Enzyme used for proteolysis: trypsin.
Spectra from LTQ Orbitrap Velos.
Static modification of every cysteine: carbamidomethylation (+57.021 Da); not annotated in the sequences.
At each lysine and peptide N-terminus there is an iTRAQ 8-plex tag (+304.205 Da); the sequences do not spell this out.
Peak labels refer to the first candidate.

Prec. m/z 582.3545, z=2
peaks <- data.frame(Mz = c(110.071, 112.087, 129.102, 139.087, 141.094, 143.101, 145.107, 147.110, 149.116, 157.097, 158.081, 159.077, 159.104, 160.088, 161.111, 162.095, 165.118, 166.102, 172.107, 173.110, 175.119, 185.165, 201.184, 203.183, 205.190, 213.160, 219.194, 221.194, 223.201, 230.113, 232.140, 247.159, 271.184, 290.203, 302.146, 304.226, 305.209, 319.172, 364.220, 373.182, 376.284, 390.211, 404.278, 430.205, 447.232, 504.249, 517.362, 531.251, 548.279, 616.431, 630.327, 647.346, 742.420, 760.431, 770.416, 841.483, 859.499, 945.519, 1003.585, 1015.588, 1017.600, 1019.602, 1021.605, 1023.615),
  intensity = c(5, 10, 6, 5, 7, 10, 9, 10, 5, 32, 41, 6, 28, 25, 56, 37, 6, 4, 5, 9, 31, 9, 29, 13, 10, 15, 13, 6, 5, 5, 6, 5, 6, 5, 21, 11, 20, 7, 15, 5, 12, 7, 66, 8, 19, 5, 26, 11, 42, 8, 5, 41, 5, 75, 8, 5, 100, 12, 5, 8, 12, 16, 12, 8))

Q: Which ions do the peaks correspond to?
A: 175.12 [y1 +R]; 232.14 [y2 +G]; 319.17 [y3 +S]; 390.21 [y4 +A]; 447.23 [y5 +G]; 548.28 [y6 +T]; 647.35 [y7 +V]; 760.43 [y8 +L]; 404.28 [b1 +V]; 517.36 [b2 +L]; 616.43 [b3 +V]; 302.15 [y3-NH3]; 373.18 [y4-NH3]; 430.21 [y5-NH3]; 531.25 [y6-NH3]; 630.33 [y7-NH3]; 742.42 [y8-H2O]; 376.28 [a1]; 230.11 [internal TGA]; 112.09 [imm(R-NH3)]

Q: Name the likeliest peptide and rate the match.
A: VLVTGASGR (prob. 99%)

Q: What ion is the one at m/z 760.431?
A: m/z 760.431 corresponds to y8, i.e. the last 8 residues (LVTGASGR), charge 1+.

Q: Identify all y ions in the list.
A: y1, y2, y3, y4, y5, y6, y7 and y8.

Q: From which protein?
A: NAD(P)-binding domain-containing protein (PHATR_18769, B5Y5M0), residues 44 to 52.

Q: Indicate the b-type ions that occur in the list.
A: b1, b2 and b3.